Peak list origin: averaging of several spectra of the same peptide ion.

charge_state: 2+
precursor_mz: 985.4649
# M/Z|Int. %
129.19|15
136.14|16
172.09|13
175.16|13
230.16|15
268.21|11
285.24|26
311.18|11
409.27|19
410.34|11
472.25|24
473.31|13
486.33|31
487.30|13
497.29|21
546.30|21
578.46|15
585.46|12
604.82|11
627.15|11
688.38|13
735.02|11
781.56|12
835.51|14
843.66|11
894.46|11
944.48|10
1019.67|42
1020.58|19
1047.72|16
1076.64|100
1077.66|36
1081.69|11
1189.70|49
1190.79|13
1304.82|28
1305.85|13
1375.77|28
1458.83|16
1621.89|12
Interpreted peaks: 1076.64 = y10, 1189.70 = y11, 1019.67 = y9, 1077.66 = y10 isotope, 1375.77 = y13, 1304.82 = y12, 285.24 = b3, 546.30 = y4, 409.27 = y3, 1020.58 = y9 isotope, 136.14 = Y immonium, 835.51 = y7, 688.38 = y6, 172.09 = b2, 1305.85 = y12 isotope, 175.16 = y1, 1190.79 = y11 isotope, 781.56 = b15²⁺ or b7, 894.46 = b8, 268.21 = b3-NH3, 843.66 = y15²⁺
Proposed sequence: NGIYM[Oxidation]ADIGPSFAAHAYR
Reliability: near certain
Theoretical neutral mass: 1968.9152 Da | Matched intensity: 65% | Bond coverage: 12 of 17 | Residues whose order the peaks leave open: N1-G2, Y4-M5, P10-S11, A16-Y17

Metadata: Taxon: Zea mays. Fragmentation mode: HCD. MS2 resolution: low (0.5 m/z tolerance).